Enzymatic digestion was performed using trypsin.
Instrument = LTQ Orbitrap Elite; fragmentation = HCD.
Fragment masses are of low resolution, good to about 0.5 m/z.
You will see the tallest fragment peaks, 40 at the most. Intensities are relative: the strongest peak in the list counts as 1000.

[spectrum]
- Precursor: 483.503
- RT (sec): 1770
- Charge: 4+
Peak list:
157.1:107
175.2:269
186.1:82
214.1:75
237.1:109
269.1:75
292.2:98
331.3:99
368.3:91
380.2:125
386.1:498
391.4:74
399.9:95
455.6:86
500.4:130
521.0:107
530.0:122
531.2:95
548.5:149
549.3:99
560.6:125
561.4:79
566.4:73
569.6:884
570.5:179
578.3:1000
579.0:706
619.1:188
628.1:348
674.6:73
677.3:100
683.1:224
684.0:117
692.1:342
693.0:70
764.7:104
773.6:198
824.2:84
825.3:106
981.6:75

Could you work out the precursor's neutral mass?
From (m/z − 1.00728) × 4 we get 1929.983 Da.

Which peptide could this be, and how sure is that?
1) VGGATYQVPMEVRPDRR, secure

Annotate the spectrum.
- 175.2: y1
- 331.3: y2
- 399.9: y6 2+
- 530.0: y8 2+
- 578.3: y9 2+
- 628.1: y10 2+
- 692.1: y11 2+
- 773.6: y12 2+
- 824.2: y13 2+
- 157.1: b2
- 214.1: b3
- 677.3: b7
- 521.0: y8-H2O 2+
- 569.6: y9-H2O 2+
- 619.1: y10-H2O 2+
- 683.1: y11-H2O 2+
- 368.3: b5-H2O
- 186.1: a3
- 386.1: y9 3+ or b5

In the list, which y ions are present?
y1, y2, y6, y8, y9, y10, y11, y12 and y13.